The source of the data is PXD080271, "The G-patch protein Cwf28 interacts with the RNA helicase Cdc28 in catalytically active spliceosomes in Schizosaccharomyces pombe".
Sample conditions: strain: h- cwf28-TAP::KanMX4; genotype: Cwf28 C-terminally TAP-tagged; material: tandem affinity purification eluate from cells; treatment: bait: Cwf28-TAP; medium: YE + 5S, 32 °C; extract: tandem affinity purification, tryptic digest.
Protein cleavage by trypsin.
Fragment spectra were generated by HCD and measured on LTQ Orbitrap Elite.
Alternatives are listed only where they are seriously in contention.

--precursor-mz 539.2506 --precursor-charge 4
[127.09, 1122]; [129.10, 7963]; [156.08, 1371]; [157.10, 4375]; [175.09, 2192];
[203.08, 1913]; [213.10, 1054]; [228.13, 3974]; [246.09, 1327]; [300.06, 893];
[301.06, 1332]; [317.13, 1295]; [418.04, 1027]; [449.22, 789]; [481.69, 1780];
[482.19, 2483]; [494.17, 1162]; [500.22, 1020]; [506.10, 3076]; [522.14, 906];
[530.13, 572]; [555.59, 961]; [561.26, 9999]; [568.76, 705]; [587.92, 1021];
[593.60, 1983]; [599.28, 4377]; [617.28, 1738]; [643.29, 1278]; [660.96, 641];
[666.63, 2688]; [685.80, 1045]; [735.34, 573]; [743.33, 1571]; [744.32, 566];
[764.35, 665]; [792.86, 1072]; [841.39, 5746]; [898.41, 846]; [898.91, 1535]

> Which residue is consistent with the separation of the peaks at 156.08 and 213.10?
Delta = 57.02; match: glycine (G) (residue mass 57.02).

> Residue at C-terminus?
H, histidine.

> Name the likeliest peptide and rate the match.
GVAMNPVDHPHGGGNHQHVGH, very high

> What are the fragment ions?
561.26: y16+++
129.10: a2
841.39: y16++
599.28: y17+++
157.10: b2
228.13: b3
666.63: y19+++
175.09: int(AM-CO)
203.08: int(AM)
617.28: y12++
743.33: y14++
898.91: y17++ 13C
156.08: y1
246.09: int(MN)
317.13: int(AMN)
792.86: y15++
213.10: y2
500.22: y10++
898.41: y17++
449.22: y4
568.76: y11++

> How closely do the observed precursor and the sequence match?
The calculated m/z equals 539.2503; accordingly, the error equals +0.5 ppm.

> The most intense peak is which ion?
The ion y16+++ gives the peak at m/z 561.26; it corresponds to the last 16 residues (PVDHPHGGGNHQHVGH), charge 3+.

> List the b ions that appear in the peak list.
b2 and b3.